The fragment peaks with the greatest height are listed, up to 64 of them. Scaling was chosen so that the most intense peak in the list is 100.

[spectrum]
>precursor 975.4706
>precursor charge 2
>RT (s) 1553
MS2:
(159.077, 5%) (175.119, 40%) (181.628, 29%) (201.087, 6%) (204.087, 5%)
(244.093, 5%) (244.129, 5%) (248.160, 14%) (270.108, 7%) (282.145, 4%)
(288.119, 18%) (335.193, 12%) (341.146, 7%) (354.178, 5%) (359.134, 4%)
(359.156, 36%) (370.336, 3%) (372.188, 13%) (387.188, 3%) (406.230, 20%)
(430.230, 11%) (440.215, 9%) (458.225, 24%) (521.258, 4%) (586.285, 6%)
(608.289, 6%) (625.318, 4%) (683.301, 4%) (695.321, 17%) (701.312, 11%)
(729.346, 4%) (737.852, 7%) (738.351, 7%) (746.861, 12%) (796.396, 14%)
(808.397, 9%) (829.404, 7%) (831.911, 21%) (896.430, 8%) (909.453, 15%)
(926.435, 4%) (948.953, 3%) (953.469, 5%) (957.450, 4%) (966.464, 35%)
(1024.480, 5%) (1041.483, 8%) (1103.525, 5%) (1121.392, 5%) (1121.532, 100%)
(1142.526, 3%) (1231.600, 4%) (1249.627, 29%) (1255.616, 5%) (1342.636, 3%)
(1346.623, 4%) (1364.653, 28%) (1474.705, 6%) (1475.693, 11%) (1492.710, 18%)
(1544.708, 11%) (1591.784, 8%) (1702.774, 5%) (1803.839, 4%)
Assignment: ASEAVQDKPDTLSSDASTK - 99%
Formula: C79H132N22O35
Calculated mass: 1948.9225 Da
Matched intensity: 82%
Source protein: Very long-chain specific acyl-CoA dehydrogenase, mitochondrial (Acadvl, G3GYA2)
Location: 41-59
Organism: Cricetulus griseus
Residues the ladder does not order: A1-S2
Ions assigned:
1121.532: y11
359.156: b4
966.464: parent-18^2
1249.627: y12
1364.653: y13
458.225: b5
831.911: y16^2
406.230: y4
1492.710: y14
288.119: b3
695.321: y7
909.453: y9
248.160: y2
796.396: y15^2
372.188: int QDK
746.861: y14^2
335.193: y3
701.312: b7
430.230: a5
1475.693: y14-17
1544.708: b15
440.215: b5-18
1591.784: y15
1041.483: b10
896.430: y17^2
829.404: b8
270.108: b3-18
341.146: b4-18
738.351: y14-17^2
737.852: y14-18^2
1474.705: y14-18
586.285: b6
608.289: y6
201.087: int EA
1255.616: b12
1702.774: b17
1024.480: y10
244.129: int DK
244.093: int QD
159.077: b2
1103.525: y11-18
625.318: y12^2
521.258: y5
1803.839: b18
683.301: b7-18
1142.526: b11
387.188: int SEAV

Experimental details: The material is from Cricetulus griseus. The sample: strain: CHO-K1GS (non-antibody producing); material: cell pellet; medium: CD FortiCHO with 4 mM L-glutamine; treatment: cycloheximide before harvest; dose: 100 µg/ml for 5 min; time: 96 h (exponential phase). Enzyme: trypsin. Instrument and fragmentation method: Orbitrap Eclipse, HCD.